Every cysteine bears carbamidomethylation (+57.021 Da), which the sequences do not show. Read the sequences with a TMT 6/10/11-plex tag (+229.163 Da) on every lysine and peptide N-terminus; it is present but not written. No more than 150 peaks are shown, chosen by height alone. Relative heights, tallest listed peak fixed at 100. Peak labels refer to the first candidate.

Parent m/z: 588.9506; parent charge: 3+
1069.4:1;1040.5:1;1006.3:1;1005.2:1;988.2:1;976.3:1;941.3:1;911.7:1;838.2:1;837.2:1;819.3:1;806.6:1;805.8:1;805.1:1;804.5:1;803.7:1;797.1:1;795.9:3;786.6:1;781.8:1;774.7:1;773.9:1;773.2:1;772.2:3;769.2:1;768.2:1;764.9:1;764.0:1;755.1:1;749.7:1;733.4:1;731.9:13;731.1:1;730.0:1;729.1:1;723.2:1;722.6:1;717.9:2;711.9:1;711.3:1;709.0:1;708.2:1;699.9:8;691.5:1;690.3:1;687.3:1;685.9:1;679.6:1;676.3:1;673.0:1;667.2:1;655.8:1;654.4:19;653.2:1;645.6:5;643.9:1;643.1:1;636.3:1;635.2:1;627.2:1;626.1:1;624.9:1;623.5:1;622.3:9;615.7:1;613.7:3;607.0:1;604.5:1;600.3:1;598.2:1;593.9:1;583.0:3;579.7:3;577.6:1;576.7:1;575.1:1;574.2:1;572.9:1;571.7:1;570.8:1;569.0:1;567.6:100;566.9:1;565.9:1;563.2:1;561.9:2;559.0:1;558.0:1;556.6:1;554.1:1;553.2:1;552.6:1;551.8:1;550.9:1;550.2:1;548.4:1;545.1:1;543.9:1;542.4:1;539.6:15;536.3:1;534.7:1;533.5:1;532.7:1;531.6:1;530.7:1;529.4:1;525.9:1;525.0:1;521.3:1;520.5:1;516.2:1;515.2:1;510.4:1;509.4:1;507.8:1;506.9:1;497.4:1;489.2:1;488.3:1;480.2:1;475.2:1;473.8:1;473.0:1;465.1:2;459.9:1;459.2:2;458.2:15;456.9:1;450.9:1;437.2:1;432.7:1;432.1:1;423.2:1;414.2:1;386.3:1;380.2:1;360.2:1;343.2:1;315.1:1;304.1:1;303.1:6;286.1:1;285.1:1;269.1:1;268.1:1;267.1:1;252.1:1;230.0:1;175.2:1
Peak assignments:
303.1	y2 +QR
561.9	y8^2+
654.4	y10^2+ +QG
458.2	b2 +ID
772.2	b5 +QGE
731.9	b10^2+
795.9	b11^2+ +Q
583.0	precursor-18^3+
459.2	b2 isotope
773.2	b5 isotope
Candidate: IDQGEREEM[Oxidation]EQR - very high, 99%
Modified residues: oxidation on M9
Formula: C67[13C]4H118N21[15N]O28S
Mass error: -0.6 ppm
Intensity explained: 26%
Protein match: rRNA biogenesis protein RRP36 (RRP36, Q12481)
Taxon: Saccharomyces cerevisiae
Order taken from the database: I1-D2, Q3-G4, R6-E10

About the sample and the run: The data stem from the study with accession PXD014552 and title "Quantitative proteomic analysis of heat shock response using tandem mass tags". The sample under study is from Saccharomyces cerevisiae. Reduction (TCEP), alkylation (iodoacetamide), chloroform-methanol cleanup, trypsin digestion, Sep-Pak desalting, TMT 2-plex labelling, basic-pH C18 fractionation into super-fractions, nano-LC C18 on Orbitrap Fusion/Lumos with CID MS2 ion trap and SPS-HCD MS3 (multinotch). Expect fragment mass errors of up to 0.5 m/z.